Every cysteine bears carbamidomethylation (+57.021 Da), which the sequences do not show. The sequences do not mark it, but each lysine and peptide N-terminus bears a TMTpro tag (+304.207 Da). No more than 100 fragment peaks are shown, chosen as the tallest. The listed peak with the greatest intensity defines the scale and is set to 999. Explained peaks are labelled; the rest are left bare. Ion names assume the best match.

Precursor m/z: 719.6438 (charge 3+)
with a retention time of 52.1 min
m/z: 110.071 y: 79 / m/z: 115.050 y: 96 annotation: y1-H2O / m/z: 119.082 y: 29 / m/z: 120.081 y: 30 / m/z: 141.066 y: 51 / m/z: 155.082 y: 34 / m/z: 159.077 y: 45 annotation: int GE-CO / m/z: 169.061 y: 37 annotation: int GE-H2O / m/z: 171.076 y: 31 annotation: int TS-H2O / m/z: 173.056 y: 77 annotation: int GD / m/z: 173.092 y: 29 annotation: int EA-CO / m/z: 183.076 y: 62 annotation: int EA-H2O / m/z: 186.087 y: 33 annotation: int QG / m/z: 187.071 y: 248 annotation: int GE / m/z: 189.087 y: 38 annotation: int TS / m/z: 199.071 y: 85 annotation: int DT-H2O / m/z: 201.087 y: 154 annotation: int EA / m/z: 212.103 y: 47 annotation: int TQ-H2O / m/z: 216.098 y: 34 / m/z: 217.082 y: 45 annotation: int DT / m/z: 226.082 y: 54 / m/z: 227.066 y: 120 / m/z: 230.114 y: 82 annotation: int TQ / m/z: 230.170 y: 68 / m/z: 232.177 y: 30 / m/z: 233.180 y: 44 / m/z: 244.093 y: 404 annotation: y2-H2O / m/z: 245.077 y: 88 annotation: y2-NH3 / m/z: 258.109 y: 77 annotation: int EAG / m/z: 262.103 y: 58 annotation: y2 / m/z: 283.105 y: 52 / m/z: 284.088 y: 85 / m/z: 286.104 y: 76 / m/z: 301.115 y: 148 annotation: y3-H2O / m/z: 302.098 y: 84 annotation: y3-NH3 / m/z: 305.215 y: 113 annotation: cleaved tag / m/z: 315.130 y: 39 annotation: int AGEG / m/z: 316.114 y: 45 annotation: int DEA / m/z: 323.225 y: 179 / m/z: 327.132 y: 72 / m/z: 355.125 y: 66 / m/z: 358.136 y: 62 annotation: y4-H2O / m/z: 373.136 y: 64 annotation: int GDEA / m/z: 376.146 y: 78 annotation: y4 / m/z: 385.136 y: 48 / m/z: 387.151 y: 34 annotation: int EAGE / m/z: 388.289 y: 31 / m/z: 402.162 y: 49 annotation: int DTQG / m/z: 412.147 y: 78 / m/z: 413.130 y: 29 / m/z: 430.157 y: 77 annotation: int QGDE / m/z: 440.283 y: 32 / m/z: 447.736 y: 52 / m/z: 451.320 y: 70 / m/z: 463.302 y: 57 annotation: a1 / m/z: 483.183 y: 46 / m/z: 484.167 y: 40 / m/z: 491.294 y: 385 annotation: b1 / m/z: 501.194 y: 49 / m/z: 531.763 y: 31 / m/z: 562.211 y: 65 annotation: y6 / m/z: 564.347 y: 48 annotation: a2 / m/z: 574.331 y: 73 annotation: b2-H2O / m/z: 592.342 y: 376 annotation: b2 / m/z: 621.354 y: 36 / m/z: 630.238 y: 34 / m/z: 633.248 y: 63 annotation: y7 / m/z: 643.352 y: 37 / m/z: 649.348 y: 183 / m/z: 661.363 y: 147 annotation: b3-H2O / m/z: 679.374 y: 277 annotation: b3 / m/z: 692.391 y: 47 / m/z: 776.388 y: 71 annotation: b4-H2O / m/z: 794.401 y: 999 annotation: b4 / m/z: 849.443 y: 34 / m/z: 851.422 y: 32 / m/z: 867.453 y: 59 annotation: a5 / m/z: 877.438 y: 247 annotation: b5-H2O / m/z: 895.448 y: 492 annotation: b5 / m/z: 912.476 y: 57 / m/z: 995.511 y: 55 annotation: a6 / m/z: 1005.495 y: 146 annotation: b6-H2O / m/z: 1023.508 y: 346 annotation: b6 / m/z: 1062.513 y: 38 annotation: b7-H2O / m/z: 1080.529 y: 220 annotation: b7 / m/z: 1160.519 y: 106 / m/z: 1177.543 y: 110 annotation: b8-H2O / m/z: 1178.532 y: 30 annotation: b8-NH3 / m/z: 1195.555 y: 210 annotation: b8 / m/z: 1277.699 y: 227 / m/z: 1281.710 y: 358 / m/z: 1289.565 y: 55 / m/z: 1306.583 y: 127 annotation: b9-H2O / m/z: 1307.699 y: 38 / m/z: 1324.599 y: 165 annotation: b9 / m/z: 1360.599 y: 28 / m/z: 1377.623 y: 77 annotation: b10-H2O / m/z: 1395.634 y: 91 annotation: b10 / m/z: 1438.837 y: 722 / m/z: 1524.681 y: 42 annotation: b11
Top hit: WTSDTQGDEAEAGEGGEN
Est. probability: 99%
PTMs: only the fixed ones | Molecular formula: C81[13C]7H130N22[15N]2O39 | Calculated mass: 2155.9103 Da | Mass error: -0.3 ppm | Share of listed intensity explained: 68% | Source protein: 14-3-3 protein zeta/delta (Ywhaz, P63102) | Position in protein: 228-245 | Protein's organism: Rattus norvegicus | Neutral mass: 2155.910 Da | Termini: one end was not made by the enzyme | Order not shown by the fragments: G13-E14, E17-N18

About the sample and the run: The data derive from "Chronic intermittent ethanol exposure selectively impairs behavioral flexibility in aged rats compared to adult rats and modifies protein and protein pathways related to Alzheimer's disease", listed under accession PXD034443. Organism of origin: Rattus norvegicus. The sample: material: hippocampus; time: aged (70 weeks old at start); tmt mix: ethanol gavage and water gavage rats; fraction: 5. Protein digestion was performed with trypsin. MS/MS acquired on Q Exactive HF.